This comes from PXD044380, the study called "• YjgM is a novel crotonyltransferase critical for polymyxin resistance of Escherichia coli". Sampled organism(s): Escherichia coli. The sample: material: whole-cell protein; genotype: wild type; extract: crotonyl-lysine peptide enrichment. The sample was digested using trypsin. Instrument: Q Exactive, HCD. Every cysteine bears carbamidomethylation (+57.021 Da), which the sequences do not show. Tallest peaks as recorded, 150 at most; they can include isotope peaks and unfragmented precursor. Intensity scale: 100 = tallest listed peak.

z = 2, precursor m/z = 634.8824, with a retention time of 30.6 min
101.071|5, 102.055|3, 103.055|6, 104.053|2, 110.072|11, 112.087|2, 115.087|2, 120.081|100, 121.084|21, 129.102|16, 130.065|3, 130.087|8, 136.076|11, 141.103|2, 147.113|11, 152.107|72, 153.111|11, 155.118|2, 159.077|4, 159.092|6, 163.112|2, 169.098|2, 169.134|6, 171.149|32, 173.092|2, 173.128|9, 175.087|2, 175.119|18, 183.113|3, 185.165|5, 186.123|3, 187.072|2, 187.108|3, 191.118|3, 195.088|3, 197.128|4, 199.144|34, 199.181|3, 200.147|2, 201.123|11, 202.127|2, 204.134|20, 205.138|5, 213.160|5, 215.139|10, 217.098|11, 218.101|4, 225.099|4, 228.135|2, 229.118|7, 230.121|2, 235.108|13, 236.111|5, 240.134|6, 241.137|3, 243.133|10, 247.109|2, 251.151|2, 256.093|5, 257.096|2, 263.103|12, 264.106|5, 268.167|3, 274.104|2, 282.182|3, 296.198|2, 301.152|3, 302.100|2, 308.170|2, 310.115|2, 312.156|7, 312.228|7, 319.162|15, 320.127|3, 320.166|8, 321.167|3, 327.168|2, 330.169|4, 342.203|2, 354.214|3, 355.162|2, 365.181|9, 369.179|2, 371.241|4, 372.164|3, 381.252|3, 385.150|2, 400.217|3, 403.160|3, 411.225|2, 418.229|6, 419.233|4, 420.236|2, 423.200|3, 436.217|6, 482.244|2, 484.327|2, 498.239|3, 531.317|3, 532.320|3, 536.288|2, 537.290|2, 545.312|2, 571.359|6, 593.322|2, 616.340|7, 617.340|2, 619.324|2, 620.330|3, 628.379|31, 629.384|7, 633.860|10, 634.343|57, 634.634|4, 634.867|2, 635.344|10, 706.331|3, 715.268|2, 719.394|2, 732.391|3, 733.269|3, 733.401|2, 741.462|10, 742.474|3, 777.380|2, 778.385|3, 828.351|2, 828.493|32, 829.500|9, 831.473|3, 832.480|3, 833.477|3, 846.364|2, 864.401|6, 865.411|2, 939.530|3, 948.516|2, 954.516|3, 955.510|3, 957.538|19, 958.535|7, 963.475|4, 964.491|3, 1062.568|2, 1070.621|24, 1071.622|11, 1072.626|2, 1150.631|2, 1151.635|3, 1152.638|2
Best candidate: VVLESLGSIK(cr)R
Match probability: 99%
Explained intensity: 26%; Backbone bonds with an ion: 9 of 10; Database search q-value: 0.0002; Species: Escherichia coli; Observed mass: 1267.750 Da
What each peak is: b(2) = 199.144, a(2) = 171.149, y(7) = 828.493, y(5) = 628.379, y(9) = 1070.621, y(8) = 957.538, y(1) = 175.119, y(9) isotope = 1071.622, y(6) = 741.462, y(7) isotope = 829.500, LES-H2O internal = 312.156, y(5) isotope = 629.384, y(8) isotope = 958.535, b(3) = 312.228, y(4) = 571.359, y(2) = 371.241, LES internal = 330.169, y(2)-NH3 = 354.214, y(8)-H2O = 939.530, imm E = 102.055, VLE internal = 342.203, y(3) = 484.327, y(9) 2nd isotope = 1072.626, b(2) isotope = 200.147, imm R-NH3 = 112.087